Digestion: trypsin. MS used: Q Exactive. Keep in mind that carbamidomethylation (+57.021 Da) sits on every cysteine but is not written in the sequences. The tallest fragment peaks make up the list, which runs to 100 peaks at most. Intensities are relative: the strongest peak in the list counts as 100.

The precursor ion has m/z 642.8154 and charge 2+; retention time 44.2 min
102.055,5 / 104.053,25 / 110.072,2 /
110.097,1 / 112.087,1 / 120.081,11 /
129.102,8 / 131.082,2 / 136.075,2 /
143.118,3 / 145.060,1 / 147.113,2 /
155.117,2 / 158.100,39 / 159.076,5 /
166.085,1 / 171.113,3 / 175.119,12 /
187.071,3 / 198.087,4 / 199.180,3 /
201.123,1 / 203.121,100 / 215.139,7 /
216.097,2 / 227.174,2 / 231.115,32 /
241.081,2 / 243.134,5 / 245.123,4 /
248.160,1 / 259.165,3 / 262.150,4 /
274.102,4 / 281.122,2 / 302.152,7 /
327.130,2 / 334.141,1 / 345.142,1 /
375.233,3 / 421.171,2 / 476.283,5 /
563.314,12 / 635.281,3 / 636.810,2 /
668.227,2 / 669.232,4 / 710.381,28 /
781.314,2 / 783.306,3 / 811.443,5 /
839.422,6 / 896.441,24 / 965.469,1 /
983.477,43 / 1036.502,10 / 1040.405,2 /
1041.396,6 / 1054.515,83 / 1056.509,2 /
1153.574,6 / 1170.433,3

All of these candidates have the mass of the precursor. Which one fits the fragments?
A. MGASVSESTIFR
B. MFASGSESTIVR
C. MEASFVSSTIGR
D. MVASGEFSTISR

The answer is D. How many b and y ions match? 3 for A, 2 for B, 2 for C and 13 for D.

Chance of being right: 99%
Marked peaks: imm. E (102.055); imm. M (104.053); imm. R-NH3 (112.087); imm. F (120.081); internal AS-CO (131.082); internal VA-CO (143.118); internal SG (145.060); internal AS (159.076); internal VA (171.113); y1 (175.119); internal GE (187.071); internal ASG-H2O (198.087); internal IS (201.123); a2 (203.121); internal TI (215.139); internal ASG (216.097); b2 (231.115); y2-NH3 (245.123); y2 (262.150); internal SGE (274.102); b3 (302.152); internal GEF (334.141); internal ASGE (345.142); y3 (375.233); internal SGEF (421.171); y4 (476.283); y5 (563.314); y6 (710.381); y7 (839.422); y8 (896.441); y9-H2O (965.469); y9 (983.477); y10-H2O (1036.502); y10 (1054.515); y11 (1153.574)